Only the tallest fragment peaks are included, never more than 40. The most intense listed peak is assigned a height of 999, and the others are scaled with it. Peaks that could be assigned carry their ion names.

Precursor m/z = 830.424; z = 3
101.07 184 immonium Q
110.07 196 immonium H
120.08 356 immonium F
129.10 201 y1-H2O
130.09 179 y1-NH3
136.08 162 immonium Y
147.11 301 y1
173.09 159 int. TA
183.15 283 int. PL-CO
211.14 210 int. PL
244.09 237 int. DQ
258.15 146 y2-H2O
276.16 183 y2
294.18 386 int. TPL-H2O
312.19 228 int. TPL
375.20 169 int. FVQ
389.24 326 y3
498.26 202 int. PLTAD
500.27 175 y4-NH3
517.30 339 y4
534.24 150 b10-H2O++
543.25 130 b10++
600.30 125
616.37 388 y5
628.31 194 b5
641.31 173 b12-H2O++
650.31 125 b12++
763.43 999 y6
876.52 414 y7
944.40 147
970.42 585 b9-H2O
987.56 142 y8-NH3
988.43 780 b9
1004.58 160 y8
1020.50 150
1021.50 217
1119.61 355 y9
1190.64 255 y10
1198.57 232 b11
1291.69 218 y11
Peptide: LDVYHSDGTPLTADQIFVQLEK (99%)
Monoisotopic mass: 2488.2486 Da
Protein: Carnitine O-acetyltransferase (CRAT, P43155)
Position in protein: 214-235
Measured neutral mass: 2488.250 Da
Order not fixed by the main ion series: L1-H5, S6-T9

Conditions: The sample originates from Homo sapiens. Recorded for this sample: method: Q Exactive, LC-MS/MS. Acquired with HCD fragmentation.